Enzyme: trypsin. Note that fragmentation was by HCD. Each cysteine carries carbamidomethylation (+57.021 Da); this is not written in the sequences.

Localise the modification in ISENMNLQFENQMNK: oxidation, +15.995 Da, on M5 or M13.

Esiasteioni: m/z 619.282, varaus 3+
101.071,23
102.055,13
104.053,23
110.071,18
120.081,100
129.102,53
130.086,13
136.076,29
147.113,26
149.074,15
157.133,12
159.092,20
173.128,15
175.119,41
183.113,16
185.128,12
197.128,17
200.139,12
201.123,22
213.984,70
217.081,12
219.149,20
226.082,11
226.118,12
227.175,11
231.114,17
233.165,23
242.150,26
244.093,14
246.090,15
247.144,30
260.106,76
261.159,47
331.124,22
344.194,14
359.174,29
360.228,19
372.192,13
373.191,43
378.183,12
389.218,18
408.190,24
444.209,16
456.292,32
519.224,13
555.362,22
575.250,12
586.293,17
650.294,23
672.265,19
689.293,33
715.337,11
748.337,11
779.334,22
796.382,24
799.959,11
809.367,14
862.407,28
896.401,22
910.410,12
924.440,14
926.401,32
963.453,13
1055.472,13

Putting the modification on M13 matches y3 at 408.190, b6 at 689.293 and y7 at 926.401; putting it on M5 does not. The modification is on M13: ISENMNLQFENQM[Oxidation]NK.

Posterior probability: 99%
Annotated peaks:
101.071  imm Q
102.055  imm E
104.053  imm M
120.081  imm F
129.102  y1-H2O
130.086  y1-NH3
147.113  y1
173.128  a2
183.113  b2-H2O
201.123  b2
261.159  y2
331.124  int(SEN)
344.194  y3-CH4SO
359.174  int(MNL)
389.218  int(LQF)
408.190  y3
444.209  b4
519.224  y4-NH3
575.250  b5
586.293  y5-CH4SO
650.294  y5
672.265  b6-NH3
689.293  b6
715.337  y6-CH4SO
779.334  y6
862.407  y7-CH4SO
926.401  y7